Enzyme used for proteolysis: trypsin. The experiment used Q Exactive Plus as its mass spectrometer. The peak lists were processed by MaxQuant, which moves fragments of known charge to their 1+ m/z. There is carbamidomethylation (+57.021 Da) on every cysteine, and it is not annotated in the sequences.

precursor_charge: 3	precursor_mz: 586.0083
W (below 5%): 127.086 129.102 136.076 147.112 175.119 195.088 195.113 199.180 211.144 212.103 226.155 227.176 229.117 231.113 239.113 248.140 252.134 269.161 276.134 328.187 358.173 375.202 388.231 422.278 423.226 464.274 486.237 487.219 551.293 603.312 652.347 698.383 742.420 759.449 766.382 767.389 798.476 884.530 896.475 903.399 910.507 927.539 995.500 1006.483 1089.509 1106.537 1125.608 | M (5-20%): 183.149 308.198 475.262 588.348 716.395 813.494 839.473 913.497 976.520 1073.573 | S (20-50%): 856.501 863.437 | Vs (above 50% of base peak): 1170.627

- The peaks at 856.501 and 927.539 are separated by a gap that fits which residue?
  The separation is 71.038, consistent with alanine (A) at residue mass 71.037.

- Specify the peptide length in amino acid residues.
  Residues: 16.

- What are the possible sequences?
  QFVEVIIAPK[+43.0058]ISAAAR - good

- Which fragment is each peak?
  - 175.119: y1
- 248.140: a2
- 276.134: b2
- 328.187: int. VEV
- 358.173: b3-NH3
- 375.202: b3
- 388.231: y4
- 464.274: y9^2
- 475.262: y5
- 486.237: b4-H2O
- 487.219: b4-NH3
- 588.348: y6
- 603.312: b5
- 698.383: b6-H2O
- 716.395: b6
- 742.420: y7-NH3
- 759.449: y7
- 839.473: y8-NH3
- 856.501: y8
- 910.507: y9-NH3
- 927.539: y9

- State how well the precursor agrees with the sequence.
  Compared with the calculated m/z (586.0087), the error amounts to -0.7 ppm.